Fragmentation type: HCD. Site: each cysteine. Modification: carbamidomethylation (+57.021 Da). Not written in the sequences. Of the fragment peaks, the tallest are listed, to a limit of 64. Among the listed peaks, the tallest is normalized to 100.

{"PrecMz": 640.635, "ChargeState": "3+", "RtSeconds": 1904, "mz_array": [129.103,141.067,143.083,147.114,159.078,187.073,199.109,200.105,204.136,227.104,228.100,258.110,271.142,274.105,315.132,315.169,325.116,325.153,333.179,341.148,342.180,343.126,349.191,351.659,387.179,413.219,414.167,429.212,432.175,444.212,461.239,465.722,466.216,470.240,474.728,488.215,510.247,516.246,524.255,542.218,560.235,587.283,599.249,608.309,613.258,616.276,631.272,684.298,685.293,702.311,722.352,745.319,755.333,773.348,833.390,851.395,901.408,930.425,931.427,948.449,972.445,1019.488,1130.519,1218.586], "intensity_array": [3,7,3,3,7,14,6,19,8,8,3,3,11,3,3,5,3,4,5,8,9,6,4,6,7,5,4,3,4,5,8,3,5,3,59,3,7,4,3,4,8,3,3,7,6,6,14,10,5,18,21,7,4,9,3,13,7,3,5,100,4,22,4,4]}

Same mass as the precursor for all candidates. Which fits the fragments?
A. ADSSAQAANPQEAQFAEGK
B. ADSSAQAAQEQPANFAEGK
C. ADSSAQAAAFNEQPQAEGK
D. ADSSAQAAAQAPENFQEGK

D fits best. Tally of matched b and y ions: 10 for A, 10 for B, 12 for C and 21 for D.

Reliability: firm
Fragment ions:
- 129.103: y1-H2O
- 143.083: int. AA
- 147.114: y1
- 159.078: a2
- 187.073: b2
- 199.109: int. PE-CO
- 200.105: int. AQ
- 204.136: y2
- 227.104: int. PE
- 258.110: int. QE
- 271.142: int. AQA
- 274.105: b3
- 315.132: int. QEG
- 315.169: y3-H2O
- 333.179: y3
- 341.148: int. PEN
- 342.180: int. AQAA
- 343.126: b4-H2O
- 414.167: b5-H2O
- 432.175: b5
- 444.212: y4-NH3
- 461.239: y4
- 465.722: y8-H2O²⁺
- 466.216: y8-NH3²⁺
- 474.728: y8²⁺
- 488.215: int. PENF
- 510.247: y9²⁺
- 560.235: b6
- 608.309: y5
- 613.258: b7-H2O
- 616.276: int. PENFQ
- 631.272: b7
- 684.298: b8-H2O
- 702.311: b8
- 722.352: y6
- 745.319: int. PENFQE
- 755.333: b9-H2O
- 773.348: b9
- 833.390: y7-H2O
- 851.395: y7
- 901.408: b10
- 931.427: y8-NH3
- 948.449: y8
- 972.445: b11
- 1019.488: y9
- 1130.519: y10-NH3
- 1218.586: y11